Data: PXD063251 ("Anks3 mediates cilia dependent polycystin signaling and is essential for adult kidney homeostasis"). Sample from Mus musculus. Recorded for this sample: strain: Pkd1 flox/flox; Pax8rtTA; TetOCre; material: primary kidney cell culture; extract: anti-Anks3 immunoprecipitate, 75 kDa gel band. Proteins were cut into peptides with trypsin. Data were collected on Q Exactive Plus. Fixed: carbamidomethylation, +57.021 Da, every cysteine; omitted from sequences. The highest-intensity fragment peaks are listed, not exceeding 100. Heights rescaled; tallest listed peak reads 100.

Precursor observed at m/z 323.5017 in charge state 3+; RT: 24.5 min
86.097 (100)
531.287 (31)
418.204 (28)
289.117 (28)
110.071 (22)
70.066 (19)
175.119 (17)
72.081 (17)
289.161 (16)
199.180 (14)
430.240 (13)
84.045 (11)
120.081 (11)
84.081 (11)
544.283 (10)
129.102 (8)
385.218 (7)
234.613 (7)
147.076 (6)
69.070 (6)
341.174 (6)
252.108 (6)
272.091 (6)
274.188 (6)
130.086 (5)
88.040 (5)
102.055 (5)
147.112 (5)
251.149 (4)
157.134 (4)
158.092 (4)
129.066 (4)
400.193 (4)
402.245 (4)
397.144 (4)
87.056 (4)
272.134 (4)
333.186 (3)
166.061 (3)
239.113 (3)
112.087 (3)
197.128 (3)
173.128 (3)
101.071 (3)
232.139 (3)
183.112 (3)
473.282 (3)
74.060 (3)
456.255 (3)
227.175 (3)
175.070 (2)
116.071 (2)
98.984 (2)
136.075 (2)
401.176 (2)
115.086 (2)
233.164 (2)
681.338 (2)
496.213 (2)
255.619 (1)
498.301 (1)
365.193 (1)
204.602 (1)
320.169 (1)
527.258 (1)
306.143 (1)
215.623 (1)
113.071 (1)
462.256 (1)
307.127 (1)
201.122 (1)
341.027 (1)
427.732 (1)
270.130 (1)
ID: SSIHNPTGR - 99%
PTMs: none
Explained intensity: 41%
Backbone bonds with an ion: 7 of 8
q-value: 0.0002
Protein match: Protein arginine N-methyltransferase 5 (Prmt5, Q8CIG8)
Precursor neutral mass: 967.483 Da
Cleavage: one end was not made by the enzyme
What each peak is: 70.066 = immonium P, 74.060 = immonium T, 86.097 = immonium L/I, 87.056 = immonium N, 110.071 = immonium H, 112.087 = immonium R-17, 147.076 = a2, 158.092 = y1-17, 175.070 = b2, 175.119 = y1, 215.623 = y4^2+, 232.139 = y2, 270.130 = b5^2+, 333.186 = y3, 341.174 = y6^2+, 365.193 = internal IHN, 430.240 = y4, 527.258 = y5-17, 544.283 = y5, 681.338 = y6